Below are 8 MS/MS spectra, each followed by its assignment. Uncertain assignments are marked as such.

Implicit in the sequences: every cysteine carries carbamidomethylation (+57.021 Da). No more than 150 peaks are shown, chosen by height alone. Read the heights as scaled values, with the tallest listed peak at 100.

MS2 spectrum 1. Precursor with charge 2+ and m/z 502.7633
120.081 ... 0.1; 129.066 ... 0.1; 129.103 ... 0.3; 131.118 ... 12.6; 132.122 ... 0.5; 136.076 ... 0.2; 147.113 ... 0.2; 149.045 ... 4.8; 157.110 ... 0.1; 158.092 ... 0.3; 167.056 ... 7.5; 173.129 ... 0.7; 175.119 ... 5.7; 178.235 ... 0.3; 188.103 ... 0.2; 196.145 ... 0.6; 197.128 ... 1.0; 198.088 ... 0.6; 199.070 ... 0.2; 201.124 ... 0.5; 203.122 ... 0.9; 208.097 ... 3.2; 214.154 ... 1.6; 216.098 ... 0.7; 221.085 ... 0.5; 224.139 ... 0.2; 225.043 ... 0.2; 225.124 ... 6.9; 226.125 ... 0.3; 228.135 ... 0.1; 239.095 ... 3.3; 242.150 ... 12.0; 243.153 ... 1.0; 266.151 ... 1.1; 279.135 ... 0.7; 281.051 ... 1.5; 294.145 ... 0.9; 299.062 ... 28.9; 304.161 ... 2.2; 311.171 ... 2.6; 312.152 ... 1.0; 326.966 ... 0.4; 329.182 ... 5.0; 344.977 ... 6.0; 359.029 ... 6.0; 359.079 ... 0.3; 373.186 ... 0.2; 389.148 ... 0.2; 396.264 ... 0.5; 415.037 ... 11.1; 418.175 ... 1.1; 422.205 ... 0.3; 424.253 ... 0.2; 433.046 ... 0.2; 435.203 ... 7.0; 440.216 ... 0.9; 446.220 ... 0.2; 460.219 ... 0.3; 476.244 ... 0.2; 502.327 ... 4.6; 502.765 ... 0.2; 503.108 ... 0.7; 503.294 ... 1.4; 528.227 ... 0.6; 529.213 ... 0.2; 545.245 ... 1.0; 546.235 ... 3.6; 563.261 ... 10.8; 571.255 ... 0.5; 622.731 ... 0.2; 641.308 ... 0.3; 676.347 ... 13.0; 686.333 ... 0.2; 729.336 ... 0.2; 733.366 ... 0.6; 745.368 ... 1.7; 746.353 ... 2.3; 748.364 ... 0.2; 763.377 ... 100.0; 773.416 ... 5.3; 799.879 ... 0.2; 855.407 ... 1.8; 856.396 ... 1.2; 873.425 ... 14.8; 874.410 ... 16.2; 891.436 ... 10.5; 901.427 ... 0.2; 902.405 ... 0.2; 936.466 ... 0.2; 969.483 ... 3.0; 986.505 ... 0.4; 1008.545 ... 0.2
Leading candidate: LQSLQMER
Probability: 99%
Error: -0.0 ppm; Intensity explained: 65%; Backbone bonds with an ion: 7 of 7
Matched peaks: 175.119: y1 | 304.161: y2 | 435.203: y3 | 563.261: y4 | 676.347: y5 | 763.377: y6 | 891.436: y7 | 446.220: y7 2+ | 242.150: b2 | 329.182: b3 | 157.110: y1-H2O | 158.092: y1-NH3 | 418.175: y3-NH3 | 545.245: y4-H2O | 546.235: y4-NH3 | 745.368: y6-H2O | 746.353: y6-NH3 | 373.186: y6-H2O 2+ | 873.425: y7-H2O | 874.410: y7-NH3 | 224.139: b2-H2O | 225.124: b2-NH3 | 311.171: b3-H2O | 424.253: b4-H2O | 214.154: a2 | 502.765: parent 2+ | 173.129: internal-SL-CO | 188.103: internal-QS-CO | 198.088: internal-QS-H2O | 201.124: internal-SL | 216.098: internal-QS | 389.148: internal-QME | 226.125: b2-NH3 isotope | 243.153: b2 isotope

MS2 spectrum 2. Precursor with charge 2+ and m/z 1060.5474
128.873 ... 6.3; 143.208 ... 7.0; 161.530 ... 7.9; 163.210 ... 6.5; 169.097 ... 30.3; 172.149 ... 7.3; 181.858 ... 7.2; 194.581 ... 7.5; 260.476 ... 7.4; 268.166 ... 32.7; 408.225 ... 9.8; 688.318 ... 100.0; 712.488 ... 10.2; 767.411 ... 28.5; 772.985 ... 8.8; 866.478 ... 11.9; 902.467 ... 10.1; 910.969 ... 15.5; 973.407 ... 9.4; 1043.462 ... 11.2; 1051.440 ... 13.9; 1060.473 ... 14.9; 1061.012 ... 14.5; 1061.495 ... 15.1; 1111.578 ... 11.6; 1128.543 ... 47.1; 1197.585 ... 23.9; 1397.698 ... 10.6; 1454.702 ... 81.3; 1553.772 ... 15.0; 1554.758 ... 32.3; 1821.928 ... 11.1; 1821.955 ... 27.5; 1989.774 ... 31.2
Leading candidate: ADIPAVVGTVSATHIPDAEEK
Probability: 90%
Error: +0.3 ppm; Intensity explained: 47%; Backbone bonds with an ion: 6 of 20
Matched peaks: 688.318: y6 | 1197.585: y11 | 1397.698: y13 | 1454.702: y14 | 1553.772: y15 | 910.969: y18 2+ | 902.467: y18-NH3 2+ | 169.097: internal-PA | 268.166: internal-PAV

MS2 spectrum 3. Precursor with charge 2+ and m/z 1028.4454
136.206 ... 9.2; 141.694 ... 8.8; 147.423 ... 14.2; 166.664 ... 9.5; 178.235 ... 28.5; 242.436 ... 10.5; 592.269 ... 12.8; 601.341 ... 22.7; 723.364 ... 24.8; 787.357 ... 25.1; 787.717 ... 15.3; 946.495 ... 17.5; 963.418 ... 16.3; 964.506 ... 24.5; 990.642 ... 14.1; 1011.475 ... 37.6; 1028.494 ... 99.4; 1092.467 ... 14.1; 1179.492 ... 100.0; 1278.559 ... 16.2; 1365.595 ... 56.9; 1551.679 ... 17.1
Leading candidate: STTSQWSVSEGENASGESGR
Probability: 90%
Error: -0.7 ppm; Intensity explained: 39%; Backbone bonds with an ion: 7 of 19
Matched peaks: 592.269: y6 | 963.418: y10 | 1092.467: y11 | 1179.492: y12 | 1278.559: y13 | 1365.595: y14 | 1551.679: b15

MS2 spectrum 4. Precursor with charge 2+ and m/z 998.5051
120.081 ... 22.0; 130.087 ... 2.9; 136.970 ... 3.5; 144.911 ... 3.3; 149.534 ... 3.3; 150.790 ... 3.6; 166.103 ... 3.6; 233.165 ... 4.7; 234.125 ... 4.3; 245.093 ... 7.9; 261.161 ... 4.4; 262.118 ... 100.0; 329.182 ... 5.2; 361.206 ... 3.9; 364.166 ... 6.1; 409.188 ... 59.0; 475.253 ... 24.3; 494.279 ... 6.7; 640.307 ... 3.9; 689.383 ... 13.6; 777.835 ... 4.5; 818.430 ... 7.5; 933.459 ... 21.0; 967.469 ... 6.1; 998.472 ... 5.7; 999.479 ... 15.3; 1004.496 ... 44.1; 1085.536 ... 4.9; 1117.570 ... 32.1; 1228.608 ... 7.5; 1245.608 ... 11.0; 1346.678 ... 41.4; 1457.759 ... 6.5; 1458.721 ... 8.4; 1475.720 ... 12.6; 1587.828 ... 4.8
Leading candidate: FNFLQTQLADETINVDK
Probability: 99%
Error: +0.4 ppm; Intensity explained: 81%; Backbone bonds with an ion: 11 of 16
Matched peaks: 361.206: y3 | 475.253: y4 | 689.383: y6 | 818.430: y7 | 933.459: y8 | 1004.496: y9 | 1117.570: y10 | 1245.608: y11 | 1346.678: y12 | 1587.828: y14 | 262.118: b2 | 409.188: b3 | 130.087: y1-NH3 | 1228.608: y11-NH3 | 245.093: b2-NH3 | 234.125: a2 | 233.165: internal-FL-CO | 261.161: internal-FL | 329.182: internal-TIN | 120.081: imm(F)

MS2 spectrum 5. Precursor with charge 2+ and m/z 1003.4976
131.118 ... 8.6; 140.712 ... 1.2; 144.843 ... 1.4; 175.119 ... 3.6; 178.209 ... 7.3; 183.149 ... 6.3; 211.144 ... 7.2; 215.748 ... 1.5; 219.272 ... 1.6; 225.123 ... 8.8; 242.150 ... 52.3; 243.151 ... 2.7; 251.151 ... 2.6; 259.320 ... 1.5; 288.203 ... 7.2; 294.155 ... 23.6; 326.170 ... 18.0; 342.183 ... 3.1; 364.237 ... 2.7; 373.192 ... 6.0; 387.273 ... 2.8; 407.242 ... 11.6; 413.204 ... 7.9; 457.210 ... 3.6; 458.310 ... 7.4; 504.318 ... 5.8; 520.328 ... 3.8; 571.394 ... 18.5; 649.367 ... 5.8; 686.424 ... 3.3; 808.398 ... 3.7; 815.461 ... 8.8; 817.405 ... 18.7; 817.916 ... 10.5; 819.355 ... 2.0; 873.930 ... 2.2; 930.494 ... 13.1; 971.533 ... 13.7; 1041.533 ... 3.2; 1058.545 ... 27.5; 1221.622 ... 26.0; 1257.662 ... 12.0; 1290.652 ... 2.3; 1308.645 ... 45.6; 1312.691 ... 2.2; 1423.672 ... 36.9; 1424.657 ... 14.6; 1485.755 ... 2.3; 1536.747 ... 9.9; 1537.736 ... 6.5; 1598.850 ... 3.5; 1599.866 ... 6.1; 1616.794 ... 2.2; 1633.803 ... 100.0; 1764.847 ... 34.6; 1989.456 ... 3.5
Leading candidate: LQMPLDSYQDEDLAVLR
Probability: 99%
Error: -1.0 ppm; Intensity explained: 76%; Backbone bonds with an ion: 15 of 16
Matched peaks: 175.119: y1 | 288.203: y2 | 387.273: y3 | 458.310: y4 | 571.394: y5 | 686.424: y6 | 815.461: y7 | 930.494: y8 | 1058.545: y9 | 1221.622: y10 | 1308.645: y11 | 1423.672: y12 | 1536.747: y13 | 1633.803: y14 | 817.405: y14 2+ | 1764.847: y15 | 242.150: b2 | 373.192: b3 | 1041.533: y9-NH3 | 1290.652: y11-H2O | 1616.794: y14-NH3 | 808.398: y14-H2O 2+ | 873.930: y15-H2O 2+ | 225.123: b2-NH3 | 183.149: internal-PL-CO | 211.144: internal-PL | 326.170: internal-PLD | 342.183: internal-MPL | 413.204: internal-PLDS | 457.210: internal-MPLD | 243.151: b2 isotope

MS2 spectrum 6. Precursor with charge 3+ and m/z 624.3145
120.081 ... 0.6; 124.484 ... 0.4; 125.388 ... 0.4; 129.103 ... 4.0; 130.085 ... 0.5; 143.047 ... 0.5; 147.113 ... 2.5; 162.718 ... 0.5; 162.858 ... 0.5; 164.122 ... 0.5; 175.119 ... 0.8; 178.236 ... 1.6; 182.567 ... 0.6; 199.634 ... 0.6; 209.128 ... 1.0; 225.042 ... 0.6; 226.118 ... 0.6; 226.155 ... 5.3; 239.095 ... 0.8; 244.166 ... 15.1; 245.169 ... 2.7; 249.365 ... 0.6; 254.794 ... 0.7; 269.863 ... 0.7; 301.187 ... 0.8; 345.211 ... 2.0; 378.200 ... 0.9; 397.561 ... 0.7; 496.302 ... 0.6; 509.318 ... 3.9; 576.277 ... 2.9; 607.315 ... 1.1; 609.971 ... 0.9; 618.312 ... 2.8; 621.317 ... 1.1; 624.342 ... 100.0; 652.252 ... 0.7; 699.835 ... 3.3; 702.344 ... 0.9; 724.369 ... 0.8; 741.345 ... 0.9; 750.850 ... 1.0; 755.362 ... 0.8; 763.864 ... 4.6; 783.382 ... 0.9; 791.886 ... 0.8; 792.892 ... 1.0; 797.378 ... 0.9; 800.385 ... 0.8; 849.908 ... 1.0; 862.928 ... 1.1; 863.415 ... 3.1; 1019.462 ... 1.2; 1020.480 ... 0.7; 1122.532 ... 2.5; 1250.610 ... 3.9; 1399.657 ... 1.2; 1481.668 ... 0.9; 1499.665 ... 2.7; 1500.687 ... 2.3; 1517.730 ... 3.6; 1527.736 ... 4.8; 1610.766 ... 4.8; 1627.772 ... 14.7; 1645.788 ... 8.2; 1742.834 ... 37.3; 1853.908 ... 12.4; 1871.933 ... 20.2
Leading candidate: KPQDNLRPEGDFETPK
Probability: 99%
Error: -0.2 ppm; Intensity explained: 41%; Backbone bonds with an ion: 8 of 15
Matched peaks: 147.113: y1 | 244.166: y2 | 345.211: y3 | 621.317: y5 | 1019.462: y9 | 1517.730: y13 | 1645.788: y14 | 1742.834: y15 | 226.155: b2 | 1250.610: b11 | 763.864: b13 2+ | 1627.772: b14 | 129.103: y1-H2O | 130.085: y1-NH3 | 1500.687: y13-NH3 | 750.850: y13-NH3 2+ | 863.415: y15-NH3 2+ | 209.128: b2-NH3 | 226.118: b4-H2O 2+ | 755.362: b13-NH3 2+ | 1610.766: b14-NH3 | 618.312: parent-H2O 3+ | 724.369: internal-PQDNLR | 120.081: imm(F) | 245.169: y2 isotope

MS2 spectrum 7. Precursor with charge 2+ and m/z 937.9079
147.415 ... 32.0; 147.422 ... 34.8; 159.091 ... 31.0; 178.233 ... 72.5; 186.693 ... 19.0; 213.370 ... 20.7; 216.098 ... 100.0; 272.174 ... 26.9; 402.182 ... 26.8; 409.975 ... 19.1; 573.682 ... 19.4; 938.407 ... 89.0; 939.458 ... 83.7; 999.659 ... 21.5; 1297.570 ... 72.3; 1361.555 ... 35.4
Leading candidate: SQWISNDNTEGSHM(+15.99)PR
Probability: 60%
Matched peaks: 272.174: y2 | 216.098: b2 | 402.182: b3 | 159.091: imm(W)

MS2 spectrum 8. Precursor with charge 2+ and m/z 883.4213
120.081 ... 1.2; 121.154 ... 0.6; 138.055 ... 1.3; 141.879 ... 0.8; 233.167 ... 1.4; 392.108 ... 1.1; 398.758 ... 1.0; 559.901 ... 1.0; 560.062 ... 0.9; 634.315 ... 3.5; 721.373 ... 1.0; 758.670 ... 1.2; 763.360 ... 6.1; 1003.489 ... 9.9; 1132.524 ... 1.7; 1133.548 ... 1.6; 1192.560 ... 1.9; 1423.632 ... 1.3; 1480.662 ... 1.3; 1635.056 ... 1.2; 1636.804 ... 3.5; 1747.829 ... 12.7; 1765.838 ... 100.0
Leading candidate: ERGAVVFEDEPSSTSR
Probability: 90%
Error: +0.1 ppm; Intensity explained: 81%; Backbone bonds with an ion: 4 of 15
Matched peaks: 634.315: y6 | 763.360: y7 | 1480.662: y14 | 1636.804: y15 | 1003.489: b9 | 1132.524: b10 | 1765.838: parent | 120.081: imm(F)

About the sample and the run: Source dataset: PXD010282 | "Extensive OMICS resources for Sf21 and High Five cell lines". Organisms in this study: Spodoptera frugiperda and Trichoplusia ni. Digestion: trypsin. The software merged each recognised isotope cluster into one peak at charge 1.